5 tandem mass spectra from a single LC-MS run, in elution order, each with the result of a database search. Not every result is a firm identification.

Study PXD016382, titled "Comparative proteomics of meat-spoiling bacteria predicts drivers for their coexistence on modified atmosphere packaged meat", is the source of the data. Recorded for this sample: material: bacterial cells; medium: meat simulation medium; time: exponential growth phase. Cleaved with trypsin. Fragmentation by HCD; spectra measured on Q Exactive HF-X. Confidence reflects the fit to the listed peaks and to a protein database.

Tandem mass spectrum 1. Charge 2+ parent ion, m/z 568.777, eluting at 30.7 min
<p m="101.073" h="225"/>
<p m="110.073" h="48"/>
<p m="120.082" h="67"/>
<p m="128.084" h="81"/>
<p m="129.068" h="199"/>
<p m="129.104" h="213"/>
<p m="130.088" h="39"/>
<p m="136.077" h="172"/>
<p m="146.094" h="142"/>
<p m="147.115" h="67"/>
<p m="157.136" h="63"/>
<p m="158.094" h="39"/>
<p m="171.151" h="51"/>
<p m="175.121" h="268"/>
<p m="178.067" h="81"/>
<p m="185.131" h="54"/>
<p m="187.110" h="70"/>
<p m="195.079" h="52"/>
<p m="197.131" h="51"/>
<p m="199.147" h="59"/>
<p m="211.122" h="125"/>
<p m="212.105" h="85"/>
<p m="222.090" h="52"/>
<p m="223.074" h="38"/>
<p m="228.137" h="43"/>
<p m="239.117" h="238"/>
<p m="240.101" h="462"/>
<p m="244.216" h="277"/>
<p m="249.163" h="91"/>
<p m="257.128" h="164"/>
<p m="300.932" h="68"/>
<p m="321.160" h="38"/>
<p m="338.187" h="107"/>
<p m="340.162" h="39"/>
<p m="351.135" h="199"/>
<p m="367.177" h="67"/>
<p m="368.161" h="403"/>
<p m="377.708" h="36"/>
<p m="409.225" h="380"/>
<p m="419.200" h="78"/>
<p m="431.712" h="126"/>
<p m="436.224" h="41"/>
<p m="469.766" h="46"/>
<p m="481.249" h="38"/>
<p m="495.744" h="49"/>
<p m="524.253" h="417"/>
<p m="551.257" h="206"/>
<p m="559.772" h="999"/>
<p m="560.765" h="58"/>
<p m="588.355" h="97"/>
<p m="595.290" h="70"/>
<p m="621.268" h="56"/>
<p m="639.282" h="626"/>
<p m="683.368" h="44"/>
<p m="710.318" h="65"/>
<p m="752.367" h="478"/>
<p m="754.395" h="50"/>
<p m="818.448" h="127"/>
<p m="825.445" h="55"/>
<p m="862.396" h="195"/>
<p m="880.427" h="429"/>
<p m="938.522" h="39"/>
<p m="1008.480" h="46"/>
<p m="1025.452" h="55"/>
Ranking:
#1 QQQLDDAYR: 99%
Elemental formula: C47H73N15O18; Theoretical neutral mass: 1135.5258 Da; Bond coverage: 8 of 8; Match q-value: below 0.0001
Annotation: a1 = 101.073 | imm Y = 136.077 | y1-NH3 = 158.094 | y1 = 175.121 | b2-H2O = 239.117 | b2-NH3 = 240.101 | b2 = 257.128 | y2-NH3 = 321.160 | y2 = 338.187 | b3-H2O = 367.177 | b3-NH3 = 368.161 | y3 = 409.225 | y7-H2O^2+ = 431.712 | b4-NH3 = 481.249 | y8-H2O^2+ = 495.744 | y4 = 524.253 | parent-H2O^2+ = 559.772 | b5-H2O = 595.290 | y5-H2O = 621.268 | y5 = 639.282 | b6-H2O = 710.318 | y6 = 752.367 | y7 = 880.427 | y8 = 1008.480

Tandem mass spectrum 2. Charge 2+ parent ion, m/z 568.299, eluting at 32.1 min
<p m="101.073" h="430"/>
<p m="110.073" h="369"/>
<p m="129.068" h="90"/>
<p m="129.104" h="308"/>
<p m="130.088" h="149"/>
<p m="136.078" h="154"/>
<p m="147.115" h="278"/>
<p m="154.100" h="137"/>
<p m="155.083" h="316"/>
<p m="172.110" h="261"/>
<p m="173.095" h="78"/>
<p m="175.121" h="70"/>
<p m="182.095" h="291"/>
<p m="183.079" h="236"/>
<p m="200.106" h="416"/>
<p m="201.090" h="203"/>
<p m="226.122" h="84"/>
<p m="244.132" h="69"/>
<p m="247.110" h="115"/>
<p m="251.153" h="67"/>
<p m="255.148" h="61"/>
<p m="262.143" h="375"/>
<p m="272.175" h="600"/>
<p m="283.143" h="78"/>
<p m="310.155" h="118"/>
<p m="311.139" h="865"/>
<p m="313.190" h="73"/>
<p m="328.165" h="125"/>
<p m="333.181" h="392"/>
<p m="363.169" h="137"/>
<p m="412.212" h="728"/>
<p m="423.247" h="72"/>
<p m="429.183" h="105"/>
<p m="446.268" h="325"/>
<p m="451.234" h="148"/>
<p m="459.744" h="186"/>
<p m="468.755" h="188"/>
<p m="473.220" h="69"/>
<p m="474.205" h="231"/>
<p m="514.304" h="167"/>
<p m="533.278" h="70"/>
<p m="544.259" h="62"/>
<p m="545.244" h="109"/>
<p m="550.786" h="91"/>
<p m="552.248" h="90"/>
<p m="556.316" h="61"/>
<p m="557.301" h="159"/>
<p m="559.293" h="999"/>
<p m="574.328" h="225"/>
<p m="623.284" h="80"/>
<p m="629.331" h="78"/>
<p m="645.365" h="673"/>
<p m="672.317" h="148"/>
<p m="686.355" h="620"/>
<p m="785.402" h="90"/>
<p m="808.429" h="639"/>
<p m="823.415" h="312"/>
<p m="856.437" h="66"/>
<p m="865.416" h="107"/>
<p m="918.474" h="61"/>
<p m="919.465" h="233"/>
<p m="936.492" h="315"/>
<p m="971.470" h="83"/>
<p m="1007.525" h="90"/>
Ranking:
#1 QAQYAQLADK: 99%
Elemental formula: C49H78N14O17; Theoretical neutral mass: 1134.5669 Da; Bond coverage: 9 of 9; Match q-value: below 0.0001
Annotation: a1 = 101.073 | y1-H2O = 129.104 | y1-NH3 = 130.088 | imm Y = 136.078 | y1 = 147.115 | a2 = 172.110 | b2-H2O = 182.095 | b2-NH3 = 183.079 | b2 = 200.106 | y2-H2O = 244.132 | y2 = 262.143 | b3-H2O = 310.155 | b3-NH3 = 311.139 | int. AQL = 313.190 | b3 = 328.165 | y3 = 333.181 | int. AQY = 363.169 | y4 = 446.268 | y8-H2O^2+ = 459.744 | b4-H2O = 473.220 | b4-NH3 = 474.205 | b5-H2O = 544.259 | b5-NH3 = 545.244 | y5-H2O = 556.316 | y5-NH3 = 557.301 | parent-H2O^2+ = 559.293 | y5 = 574.328 | y6 = 645.365 | b6-H2O = 672.317 | b7-H2O = 785.402 | y7 = 808.429 | b8-H2O = 856.437 | y8-H2O = 918.474 | y8-NH3 = 919.465 | y8 = 936.492 | b9-H2O = 971.470 | y9 = 1007.525

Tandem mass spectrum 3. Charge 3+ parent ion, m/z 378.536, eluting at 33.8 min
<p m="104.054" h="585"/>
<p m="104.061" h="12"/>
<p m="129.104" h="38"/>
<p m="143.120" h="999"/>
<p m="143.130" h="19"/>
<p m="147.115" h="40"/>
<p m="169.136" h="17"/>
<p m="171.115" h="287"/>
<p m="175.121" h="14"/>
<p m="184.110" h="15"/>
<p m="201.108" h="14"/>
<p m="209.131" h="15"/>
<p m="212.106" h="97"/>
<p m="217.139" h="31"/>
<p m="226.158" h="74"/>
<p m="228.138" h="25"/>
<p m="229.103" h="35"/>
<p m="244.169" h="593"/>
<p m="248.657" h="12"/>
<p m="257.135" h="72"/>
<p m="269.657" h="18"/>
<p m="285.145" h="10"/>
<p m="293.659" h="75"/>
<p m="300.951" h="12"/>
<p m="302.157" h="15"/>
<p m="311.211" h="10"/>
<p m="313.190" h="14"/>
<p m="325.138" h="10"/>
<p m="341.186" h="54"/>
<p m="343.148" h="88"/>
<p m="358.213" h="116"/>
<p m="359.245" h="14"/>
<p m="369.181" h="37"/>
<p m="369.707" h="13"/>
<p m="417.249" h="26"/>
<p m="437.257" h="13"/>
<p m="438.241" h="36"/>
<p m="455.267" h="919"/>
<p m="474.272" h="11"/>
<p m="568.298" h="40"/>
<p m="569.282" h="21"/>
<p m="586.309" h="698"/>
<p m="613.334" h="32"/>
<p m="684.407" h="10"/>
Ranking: unknown

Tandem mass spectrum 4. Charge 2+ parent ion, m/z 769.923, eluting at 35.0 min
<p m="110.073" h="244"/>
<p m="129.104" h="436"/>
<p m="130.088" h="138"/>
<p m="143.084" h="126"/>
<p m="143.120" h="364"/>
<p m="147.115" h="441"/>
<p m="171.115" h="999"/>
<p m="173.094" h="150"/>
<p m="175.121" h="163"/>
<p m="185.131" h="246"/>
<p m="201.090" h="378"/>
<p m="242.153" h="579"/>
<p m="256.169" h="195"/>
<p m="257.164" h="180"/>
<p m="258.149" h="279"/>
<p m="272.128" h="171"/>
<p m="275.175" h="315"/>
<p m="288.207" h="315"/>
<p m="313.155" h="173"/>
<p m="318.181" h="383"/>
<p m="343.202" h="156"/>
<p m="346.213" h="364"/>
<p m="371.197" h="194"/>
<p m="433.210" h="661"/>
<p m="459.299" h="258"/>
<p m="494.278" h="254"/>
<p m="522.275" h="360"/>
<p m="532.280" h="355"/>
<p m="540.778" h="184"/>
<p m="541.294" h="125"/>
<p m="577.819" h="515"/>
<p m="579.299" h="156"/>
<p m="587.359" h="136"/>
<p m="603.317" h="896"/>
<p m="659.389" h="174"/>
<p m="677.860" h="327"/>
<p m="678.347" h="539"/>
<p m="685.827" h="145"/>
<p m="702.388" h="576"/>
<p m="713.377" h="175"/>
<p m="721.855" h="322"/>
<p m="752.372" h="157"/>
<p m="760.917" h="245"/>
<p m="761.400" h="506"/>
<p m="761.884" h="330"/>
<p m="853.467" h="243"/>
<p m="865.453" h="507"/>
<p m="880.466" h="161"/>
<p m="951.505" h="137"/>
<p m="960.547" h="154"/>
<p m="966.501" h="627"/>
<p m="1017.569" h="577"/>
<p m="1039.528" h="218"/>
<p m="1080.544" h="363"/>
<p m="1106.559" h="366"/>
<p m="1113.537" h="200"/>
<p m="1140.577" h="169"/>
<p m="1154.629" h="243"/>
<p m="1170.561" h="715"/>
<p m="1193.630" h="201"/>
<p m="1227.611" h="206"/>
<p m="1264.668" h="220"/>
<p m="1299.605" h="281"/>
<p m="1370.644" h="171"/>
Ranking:
#1 LAAEHGTTVAELAQK: 99%
Elemental formula: C66H111N19O23; Theoretical neutral mass: 1537.8100 Da; Bond coverage: 12 of 14; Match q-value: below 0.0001
Annotation: imm H = 110.073 | y1-H2O = 129.104 | y1-NH3 = 130.088 | y1 = 147.115 | b2 = 185.131 | b3 = 256.169 | y2-H2O = 257.164 | y2-NH3 = 258.149 | int. AAE = 272.128 | y2 = 275.175 | y3 = 346.213 | y4 = 459.299 | a5 = 494.278 | b5 = 522.275 | b11^2+ = 540.778 | y11^2+ = 577.819 | b6 = 579.299 | y13^2+ = 677.860 | y14^2+ = 713.377 | parent-H2O^2+ = 760.917 | b9 = 880.466 | b10 = 951.505 | y9 = 960.547 | y10 = 1017.569 | b11 = 1080.544 | y11 = 1154.629 | b12 = 1193.630 | b13 = 1264.668
Likely also present: VAAEGM[Oxidation]TYVAVDGNK (2+, m/z 770.88): b2 = 171.115 | b3 = 242.153 | y3 = 318.181 | b4 = 371.197 | y4 = 433.210 | y5 = 532.280 | y6 = 603.317 | y7 = 702.388 | y8 = 865.453 | y9 = 966.501 | y10 = 1113.537 | y11 = 1170.561 | y12 = 1299.605 | y13 = 1370.644

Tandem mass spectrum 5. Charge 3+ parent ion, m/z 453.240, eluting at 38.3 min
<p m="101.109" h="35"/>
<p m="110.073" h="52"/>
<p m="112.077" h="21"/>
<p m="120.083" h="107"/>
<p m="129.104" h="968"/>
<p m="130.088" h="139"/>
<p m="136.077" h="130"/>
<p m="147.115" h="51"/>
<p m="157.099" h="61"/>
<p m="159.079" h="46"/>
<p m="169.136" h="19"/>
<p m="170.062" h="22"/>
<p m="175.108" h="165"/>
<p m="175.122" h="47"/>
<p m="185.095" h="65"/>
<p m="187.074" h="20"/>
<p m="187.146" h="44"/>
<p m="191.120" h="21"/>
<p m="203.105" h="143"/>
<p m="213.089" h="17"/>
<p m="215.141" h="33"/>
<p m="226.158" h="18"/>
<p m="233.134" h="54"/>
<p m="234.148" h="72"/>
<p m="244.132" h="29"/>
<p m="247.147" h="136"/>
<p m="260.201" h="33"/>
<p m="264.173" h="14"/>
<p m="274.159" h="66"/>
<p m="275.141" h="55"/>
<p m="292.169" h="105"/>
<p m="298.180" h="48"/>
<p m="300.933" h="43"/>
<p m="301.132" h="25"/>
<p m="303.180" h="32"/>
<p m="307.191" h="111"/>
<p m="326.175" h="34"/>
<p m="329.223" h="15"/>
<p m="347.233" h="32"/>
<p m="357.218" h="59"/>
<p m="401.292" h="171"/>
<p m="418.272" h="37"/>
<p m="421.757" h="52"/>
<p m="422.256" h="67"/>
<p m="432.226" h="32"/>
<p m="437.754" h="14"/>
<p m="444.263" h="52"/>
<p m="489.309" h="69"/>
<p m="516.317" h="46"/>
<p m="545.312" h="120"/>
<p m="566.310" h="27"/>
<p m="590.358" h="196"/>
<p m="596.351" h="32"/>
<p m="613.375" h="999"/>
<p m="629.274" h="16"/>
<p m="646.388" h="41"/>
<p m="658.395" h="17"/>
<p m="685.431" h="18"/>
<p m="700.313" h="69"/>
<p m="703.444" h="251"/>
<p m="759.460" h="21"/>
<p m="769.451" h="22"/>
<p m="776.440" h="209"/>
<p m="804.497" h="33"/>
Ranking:
#1 YHVDNAILEQR: 90%
Elemental formula: C59H92N18O19; Theoretical neutral mass: 1356.6786 Da; Bond coverage: 7 of 10; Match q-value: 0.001
Annotation: imm H = 110.073 | imm Y = 136.077 | y1 = 175.122 | b2 = 301.132 | y2 = 303.180 | y3 = 432.226 | y4 = 545.312 | b5 = 629.274 | y5 = 658.395 | b6 = 700.313
Likely also present: TTLTAAISK (2+, m/z 453.27): y1 = 147.115 | b2 = 203.105 | y2 = 234.148 | y3 = 347.233 | y4 = 418.272 | y5 = 489.309 | y6 = 590.358 | y7 = 703.444 | y8 = 804.497